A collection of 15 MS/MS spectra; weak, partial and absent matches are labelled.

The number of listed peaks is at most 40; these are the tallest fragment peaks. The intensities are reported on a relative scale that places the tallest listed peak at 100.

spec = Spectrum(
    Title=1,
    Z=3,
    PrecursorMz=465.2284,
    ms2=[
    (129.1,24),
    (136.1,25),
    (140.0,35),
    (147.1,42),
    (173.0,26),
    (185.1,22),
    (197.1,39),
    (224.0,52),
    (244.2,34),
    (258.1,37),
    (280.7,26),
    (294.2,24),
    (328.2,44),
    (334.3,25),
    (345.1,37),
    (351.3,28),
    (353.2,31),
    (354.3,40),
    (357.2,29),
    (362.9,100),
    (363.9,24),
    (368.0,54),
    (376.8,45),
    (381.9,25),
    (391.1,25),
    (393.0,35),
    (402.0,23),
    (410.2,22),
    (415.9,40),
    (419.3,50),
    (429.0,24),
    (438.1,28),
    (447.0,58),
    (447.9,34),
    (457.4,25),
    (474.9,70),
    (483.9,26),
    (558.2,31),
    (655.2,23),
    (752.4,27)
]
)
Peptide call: ETVELS[+79.9663]PTGRPK, probability 95%
Chemical formula: C56H97N16O23P | Backbone bonds with an ion: 5 of 11 | Neutral mass: 1392.663 Da
Explained peaks: y1-H2O+ at 129.1, y1+ at 147.1, y2+ at 244.2, y6++ at 328.2, y7-H3PO4++ at 362.9, y4+ at 457.4, y9-H3PO4++ at 483.9, y5+ at 558.2, y6+ at 655.2

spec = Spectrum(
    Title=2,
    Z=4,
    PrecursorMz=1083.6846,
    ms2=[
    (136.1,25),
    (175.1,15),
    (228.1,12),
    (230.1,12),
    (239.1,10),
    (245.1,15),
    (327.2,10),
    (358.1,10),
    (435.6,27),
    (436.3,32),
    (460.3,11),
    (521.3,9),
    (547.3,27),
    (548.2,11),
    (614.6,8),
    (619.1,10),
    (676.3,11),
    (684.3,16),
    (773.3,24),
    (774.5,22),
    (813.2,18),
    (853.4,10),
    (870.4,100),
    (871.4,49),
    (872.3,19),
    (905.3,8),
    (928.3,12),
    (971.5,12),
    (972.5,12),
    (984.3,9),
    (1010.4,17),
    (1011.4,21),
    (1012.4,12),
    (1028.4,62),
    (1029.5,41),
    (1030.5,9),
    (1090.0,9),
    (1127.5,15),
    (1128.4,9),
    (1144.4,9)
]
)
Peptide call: unassigned
Neutral mass: 4330.709 Da

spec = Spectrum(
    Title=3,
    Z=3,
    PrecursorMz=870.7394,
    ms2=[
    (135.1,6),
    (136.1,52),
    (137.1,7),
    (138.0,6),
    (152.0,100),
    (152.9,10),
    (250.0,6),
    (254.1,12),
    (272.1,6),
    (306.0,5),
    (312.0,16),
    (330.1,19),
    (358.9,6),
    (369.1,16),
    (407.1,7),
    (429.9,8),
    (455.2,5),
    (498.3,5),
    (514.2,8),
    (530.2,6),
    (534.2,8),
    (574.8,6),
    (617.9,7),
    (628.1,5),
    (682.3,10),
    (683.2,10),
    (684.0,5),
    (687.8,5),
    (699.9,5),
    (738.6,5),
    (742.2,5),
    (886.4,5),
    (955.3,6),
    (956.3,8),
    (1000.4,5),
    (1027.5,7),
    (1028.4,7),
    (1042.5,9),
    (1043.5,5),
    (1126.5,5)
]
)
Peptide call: unknown
Neutral mass: 2609.196 Da

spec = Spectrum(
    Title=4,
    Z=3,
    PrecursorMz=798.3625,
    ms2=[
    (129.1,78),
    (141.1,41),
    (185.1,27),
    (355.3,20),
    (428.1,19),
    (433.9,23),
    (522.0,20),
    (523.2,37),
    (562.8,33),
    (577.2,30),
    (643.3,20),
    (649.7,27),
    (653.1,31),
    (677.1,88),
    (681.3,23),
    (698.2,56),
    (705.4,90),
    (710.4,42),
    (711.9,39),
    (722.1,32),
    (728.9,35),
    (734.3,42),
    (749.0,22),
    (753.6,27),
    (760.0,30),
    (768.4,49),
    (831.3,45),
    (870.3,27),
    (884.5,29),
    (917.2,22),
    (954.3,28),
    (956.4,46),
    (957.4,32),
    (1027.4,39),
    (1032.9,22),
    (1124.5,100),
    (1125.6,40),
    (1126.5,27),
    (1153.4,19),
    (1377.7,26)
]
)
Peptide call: no confident match
Neutral mass: 2392.066 Da

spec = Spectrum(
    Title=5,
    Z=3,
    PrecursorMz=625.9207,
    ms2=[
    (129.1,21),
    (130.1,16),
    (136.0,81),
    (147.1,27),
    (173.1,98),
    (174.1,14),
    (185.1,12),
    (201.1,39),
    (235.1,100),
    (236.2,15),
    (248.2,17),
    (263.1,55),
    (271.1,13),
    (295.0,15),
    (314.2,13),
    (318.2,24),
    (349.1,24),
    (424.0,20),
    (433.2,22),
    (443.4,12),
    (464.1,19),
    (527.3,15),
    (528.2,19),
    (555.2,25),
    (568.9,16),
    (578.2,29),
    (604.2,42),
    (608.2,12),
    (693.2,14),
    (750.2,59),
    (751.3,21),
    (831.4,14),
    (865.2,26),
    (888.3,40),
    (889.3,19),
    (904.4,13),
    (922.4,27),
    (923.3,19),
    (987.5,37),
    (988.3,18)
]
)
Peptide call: TVLES[+79.9663]GGETGDGDNDTTK, probability 80% / TVLESGGET[+79.9663]GDGDNDTTK, probability 20%
Neutral mass: 1874.740 Da
Explained peaks, taking the likeliest candidate: y1-H2O+ at 129.1, y1+ at 147.1, a2+ at 173.1, b2+ at 201.1, y2+ at 248.2, b3+ at 314.2, y3+ at 349.1, y8++ at 433.2, y4+ at 464.1, y5+ at 578.2, y6+ at 693.2, y7+ at 750.2, y7+ 13C at 751.3, y8+ or b17++ at 865.2, y17++ at 888.3, y9-H2O+ at 904.4, y9+ at 922.4, y9+ 13C at 923.3

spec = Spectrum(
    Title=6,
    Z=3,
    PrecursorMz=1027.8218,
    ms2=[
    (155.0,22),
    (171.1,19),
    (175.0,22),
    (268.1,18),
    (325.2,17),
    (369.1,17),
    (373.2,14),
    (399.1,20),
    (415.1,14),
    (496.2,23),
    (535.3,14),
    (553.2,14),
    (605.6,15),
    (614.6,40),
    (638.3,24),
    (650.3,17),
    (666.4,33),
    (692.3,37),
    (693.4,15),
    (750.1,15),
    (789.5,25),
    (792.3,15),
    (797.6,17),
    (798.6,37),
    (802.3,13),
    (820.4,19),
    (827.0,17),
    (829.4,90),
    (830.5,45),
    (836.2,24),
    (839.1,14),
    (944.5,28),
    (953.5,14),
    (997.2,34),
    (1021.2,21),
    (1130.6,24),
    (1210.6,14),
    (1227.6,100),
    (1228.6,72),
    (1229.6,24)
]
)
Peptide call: unassigned
Neutral mass: 3080.444 Da

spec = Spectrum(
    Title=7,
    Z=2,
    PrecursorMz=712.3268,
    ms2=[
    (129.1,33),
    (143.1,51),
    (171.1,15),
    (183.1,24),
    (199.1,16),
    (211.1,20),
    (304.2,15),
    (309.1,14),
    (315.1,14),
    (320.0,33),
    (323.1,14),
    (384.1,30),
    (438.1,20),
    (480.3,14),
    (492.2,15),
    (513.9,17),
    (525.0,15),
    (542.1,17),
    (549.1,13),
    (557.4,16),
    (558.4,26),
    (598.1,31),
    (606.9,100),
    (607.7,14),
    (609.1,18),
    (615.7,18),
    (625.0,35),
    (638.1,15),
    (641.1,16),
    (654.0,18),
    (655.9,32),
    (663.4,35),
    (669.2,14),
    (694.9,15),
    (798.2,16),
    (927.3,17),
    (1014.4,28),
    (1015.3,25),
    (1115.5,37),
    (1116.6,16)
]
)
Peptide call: LPTSEEERS[+79.9663]PAK, probability 98%
Chemical formula: C56H95N16O25P | Backbone bonds with an ion: 4 of 11 | Neutral mass: 1422.639 Da
Explained peaks: y1-H2O+ at 129.1, a2+ at 183.1, b2+ at 211.1, y3+ at 315.1, y4-H3PO4+ or y6++ at 384.1, y10-H3PO4++ at 558.4, y11-H3PO4++ at 606.9, y5+ at 638.1, y11++ at 655.9, parent-H3PO4++ at 663.4, y6-H3PO4+ at 669.2, y8-H3PO4+ at 927.3, y9-H3PO4+ at 1014.4, y10-H3PO4+ at 1115.5, y10-H3PO4+ 13C at 1116.6

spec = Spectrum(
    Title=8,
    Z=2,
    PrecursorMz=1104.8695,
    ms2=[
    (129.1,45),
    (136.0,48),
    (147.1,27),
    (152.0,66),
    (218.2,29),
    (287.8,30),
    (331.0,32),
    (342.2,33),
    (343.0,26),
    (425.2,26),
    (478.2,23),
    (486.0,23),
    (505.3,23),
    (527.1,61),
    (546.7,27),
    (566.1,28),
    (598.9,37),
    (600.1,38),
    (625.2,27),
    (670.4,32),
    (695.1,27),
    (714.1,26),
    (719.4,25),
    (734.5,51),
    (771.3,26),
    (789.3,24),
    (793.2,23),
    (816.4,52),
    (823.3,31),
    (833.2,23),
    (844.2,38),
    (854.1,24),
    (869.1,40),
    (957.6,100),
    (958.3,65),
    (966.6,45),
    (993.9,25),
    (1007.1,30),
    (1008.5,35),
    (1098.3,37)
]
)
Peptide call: unidentified
Neutral mass: 2207.724 Da

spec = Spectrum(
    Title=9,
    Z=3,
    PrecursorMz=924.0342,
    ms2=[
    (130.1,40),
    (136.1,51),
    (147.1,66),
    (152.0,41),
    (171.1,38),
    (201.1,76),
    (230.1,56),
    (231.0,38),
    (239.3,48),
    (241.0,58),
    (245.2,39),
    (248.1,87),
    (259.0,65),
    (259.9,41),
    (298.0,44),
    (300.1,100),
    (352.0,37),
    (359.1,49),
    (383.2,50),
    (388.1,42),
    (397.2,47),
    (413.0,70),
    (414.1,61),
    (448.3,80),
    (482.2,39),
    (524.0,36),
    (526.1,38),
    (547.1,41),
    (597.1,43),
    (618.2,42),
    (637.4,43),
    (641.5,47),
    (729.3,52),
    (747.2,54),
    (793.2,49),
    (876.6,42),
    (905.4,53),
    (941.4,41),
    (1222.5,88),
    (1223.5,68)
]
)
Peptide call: unknown
Neutral mass: 2769.081 Da

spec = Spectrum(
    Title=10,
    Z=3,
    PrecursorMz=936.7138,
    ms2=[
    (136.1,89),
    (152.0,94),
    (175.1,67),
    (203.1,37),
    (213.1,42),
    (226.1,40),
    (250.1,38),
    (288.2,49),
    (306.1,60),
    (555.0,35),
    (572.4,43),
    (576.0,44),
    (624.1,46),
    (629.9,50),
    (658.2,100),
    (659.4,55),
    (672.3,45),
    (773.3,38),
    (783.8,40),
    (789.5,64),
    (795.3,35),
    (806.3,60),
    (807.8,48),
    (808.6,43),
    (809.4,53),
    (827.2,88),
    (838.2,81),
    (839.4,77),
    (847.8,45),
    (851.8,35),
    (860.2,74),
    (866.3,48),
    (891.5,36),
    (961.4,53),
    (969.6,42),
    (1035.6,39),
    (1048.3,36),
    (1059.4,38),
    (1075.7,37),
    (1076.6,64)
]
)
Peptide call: unknown
Neutral mass: 2807.120 Da

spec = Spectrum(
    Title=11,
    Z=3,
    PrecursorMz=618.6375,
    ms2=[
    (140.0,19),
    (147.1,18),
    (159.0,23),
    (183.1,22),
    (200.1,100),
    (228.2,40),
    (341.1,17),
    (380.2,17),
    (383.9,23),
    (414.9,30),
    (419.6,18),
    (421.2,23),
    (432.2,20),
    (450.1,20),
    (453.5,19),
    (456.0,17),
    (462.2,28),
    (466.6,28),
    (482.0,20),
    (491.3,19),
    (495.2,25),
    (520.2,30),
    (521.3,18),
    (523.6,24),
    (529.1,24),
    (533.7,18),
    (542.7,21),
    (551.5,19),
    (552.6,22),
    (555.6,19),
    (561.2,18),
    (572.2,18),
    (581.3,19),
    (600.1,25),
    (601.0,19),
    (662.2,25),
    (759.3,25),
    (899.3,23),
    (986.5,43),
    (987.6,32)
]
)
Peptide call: unidentified
Neutral mass: 1852.891 Da

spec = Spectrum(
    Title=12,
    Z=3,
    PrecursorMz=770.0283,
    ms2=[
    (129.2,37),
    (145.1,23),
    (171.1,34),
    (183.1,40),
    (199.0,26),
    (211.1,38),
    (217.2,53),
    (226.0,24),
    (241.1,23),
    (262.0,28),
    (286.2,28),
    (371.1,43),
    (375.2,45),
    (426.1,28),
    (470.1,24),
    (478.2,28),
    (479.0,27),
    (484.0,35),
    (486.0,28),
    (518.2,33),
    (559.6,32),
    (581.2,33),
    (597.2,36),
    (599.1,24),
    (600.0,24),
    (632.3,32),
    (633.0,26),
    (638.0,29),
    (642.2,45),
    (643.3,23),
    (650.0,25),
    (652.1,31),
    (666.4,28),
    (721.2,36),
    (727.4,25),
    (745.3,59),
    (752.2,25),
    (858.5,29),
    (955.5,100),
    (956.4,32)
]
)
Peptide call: TDSVRT[+79.9663]PESEGNPLLEQLDK, probability 55% / TDSVRTPES[+79.9663]EGNPLLEQLDK, probability 25% / TDS[+79.9663]VRTPESEGNPLLEQLDK, probability 15%
Neutral mass: 2307.063 Da
Explained peaks, taking the likeliest candidate: y1-H2O+ at 129.2, b2-H2O+ at 199.0, b2+ at 217.2, y2+ at 262.0, b3-H2O+ at 286.2, b6++ at 371.1, y3+ at 375.2, b9-H3PO4++ or y8++ at 478.2, b8++ at 484.0, y5+ at 632.3, b6-H3PO4+ at 642.2, b6-H3PO4+ 13C at 643.3, y6-H2O+ or y13-H2O++ at 727.4, y6+ at 745.3, y7+ at 858.5, y8+ at 955.5, y8+ 13C at 956.4

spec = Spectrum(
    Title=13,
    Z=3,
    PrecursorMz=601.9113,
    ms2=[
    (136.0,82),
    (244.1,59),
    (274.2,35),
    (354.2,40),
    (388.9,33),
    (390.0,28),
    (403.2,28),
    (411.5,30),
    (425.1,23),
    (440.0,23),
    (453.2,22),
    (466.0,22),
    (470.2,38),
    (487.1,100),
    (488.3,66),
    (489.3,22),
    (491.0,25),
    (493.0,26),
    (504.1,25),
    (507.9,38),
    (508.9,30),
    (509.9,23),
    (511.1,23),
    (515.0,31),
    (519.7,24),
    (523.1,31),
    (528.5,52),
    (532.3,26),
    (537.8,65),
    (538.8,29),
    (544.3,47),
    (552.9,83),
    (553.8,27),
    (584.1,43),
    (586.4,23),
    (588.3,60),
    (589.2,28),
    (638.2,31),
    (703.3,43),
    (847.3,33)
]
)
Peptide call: no confident match
Neutral mass: 1802.712 Da

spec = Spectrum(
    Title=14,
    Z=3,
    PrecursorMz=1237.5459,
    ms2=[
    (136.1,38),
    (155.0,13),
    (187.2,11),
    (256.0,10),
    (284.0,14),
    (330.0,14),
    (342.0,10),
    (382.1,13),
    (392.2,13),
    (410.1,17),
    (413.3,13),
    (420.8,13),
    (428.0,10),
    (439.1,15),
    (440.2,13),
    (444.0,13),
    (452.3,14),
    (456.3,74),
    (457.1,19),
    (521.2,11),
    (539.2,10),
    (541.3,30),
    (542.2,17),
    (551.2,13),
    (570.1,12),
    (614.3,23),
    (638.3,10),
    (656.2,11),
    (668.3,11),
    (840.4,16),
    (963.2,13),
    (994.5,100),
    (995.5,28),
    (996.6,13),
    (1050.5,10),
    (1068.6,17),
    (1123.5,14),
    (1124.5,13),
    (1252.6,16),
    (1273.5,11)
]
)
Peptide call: unidentified
Neutral mass: 3709.616 Da

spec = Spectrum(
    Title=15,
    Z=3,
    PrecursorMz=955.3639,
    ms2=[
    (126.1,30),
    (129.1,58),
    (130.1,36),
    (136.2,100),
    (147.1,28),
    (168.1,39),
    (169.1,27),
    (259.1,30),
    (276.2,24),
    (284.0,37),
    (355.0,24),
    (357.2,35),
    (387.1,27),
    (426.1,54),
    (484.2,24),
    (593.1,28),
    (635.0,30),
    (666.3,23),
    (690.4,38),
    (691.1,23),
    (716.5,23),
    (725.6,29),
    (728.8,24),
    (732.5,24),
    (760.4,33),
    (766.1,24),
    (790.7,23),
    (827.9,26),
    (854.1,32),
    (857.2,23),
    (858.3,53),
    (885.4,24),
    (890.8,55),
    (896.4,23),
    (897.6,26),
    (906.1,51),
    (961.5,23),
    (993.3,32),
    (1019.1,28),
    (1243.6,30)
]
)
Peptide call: unidentified
Neutral mass: 2863.070 Da

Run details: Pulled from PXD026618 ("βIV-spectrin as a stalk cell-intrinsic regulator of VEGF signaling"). The biological material was derived from Mus musculus. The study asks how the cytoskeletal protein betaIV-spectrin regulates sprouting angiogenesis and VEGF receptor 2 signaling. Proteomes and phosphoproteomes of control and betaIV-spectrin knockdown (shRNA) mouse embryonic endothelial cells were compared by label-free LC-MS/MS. The measurements were made on Orbitrap Fusion Lumos. The fragment scans are low resolution (about ±0.5 m/z).